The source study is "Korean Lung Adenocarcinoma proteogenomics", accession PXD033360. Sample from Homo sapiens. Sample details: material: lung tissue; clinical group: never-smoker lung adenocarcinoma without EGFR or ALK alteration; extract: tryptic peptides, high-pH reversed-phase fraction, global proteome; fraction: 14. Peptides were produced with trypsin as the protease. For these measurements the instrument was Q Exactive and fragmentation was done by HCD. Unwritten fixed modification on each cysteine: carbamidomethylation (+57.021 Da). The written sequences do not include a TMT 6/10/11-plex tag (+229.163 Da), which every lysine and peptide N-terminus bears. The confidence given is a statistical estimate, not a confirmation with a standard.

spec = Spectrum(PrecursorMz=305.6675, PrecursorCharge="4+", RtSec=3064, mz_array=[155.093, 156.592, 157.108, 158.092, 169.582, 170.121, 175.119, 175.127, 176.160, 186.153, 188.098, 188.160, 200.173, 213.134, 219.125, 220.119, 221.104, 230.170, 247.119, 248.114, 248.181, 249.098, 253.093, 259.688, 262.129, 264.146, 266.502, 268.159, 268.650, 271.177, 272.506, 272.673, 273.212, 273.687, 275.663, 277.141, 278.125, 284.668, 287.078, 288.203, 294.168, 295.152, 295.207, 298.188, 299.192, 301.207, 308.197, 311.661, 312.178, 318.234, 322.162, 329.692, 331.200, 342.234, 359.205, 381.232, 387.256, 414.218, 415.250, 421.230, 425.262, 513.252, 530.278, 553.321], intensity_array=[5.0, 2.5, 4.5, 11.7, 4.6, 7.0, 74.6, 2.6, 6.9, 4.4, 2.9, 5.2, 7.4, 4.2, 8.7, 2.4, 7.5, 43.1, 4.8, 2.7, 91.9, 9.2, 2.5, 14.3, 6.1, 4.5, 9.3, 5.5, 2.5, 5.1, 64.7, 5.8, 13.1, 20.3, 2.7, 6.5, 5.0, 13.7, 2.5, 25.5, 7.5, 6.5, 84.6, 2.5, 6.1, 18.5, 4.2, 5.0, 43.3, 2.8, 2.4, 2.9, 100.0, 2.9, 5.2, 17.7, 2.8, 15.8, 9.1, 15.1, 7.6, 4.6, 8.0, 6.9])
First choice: ANDHQHIR 99%
Modifications: only the fixed ones
Elemental formula: C48[13C]4H83N18[15N]O15
Theoretical neutral mass: 1218.6421 Da
Precursor mass error: -1.0 ppm
Intensity explained: 27%
Cleavages seen: 7 of 7
Source protein: Galactose-1-phosphate uridylyltransferase (GALT, P07902)
Location: 26-33
Protein's organism: Homo sapiens
Measured neutral mass: 1218.641 Da
Annotation: 157.108 y1-H2O | 158.092 y1-NH3 | 175.119 y1 | 213.134 y3++ | 230.170 tag ion | 268.650 y4-NH3++ | 271.177 y2-NH3 | 273.212 a1 | 288.203 y2 | 301.207 b1 | 387.256 a2 | 415.250 b2 | 425.262 y3 | 513.252 b3-NH3 | 530.278 b3 | 553.321 y4